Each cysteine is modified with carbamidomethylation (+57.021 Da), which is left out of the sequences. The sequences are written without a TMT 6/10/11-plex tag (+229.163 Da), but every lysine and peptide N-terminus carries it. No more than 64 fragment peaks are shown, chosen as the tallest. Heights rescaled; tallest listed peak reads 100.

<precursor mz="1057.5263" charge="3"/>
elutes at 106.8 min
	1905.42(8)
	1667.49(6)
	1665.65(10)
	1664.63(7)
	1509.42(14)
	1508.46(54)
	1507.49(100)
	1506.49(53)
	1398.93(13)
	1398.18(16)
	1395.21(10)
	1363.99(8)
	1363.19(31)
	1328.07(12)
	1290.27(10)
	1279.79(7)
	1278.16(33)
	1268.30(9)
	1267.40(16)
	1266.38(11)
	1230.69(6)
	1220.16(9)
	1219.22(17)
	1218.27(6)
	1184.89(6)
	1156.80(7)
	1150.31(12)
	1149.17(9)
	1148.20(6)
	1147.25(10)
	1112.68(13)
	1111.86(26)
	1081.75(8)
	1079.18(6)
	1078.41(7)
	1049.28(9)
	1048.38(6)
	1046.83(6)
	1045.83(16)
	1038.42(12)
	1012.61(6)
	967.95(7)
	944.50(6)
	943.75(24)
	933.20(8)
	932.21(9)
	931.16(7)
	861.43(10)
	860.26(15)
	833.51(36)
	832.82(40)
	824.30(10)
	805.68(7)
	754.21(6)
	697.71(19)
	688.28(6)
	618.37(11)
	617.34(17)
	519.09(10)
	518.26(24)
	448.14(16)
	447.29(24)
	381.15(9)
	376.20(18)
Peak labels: 376.20 -> y1 | 447.29 -> y2 | 518.26 -> y3 | 617.34 -> y4 | 1078.41 -> y8 | 1266.38 -> y10 | 1664.63 -> y14 | 832.82 -> y14^2+ | 1506.49 -> b11 | 1398.18 -> b24^2+ | 1147.25 -> b19-H2O^2+ | 824.30 -> y14-NH3^2+ or y14-H2O^2+ | 860.26 -> y6 or b13^2+ | 519.09 -> y3 isotope
Leading candidate: VMDESMNLEDIPDSVSTFANEVAAK [0.90]
Modifications: only the fixed ones | Chemical formula: C130[13C]8H222N30[15N]2O48S2 | Precursor mass error: +0.2 ppm | Bond coverage: 7 of 24 | Measured neutral mass: 3169.557 Da

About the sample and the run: The specimen is from Mus musculus. Digested with trypsin. Fragmentation was carried out by CID. Fragment masses are of low resolution, good to about 0.5 m/z.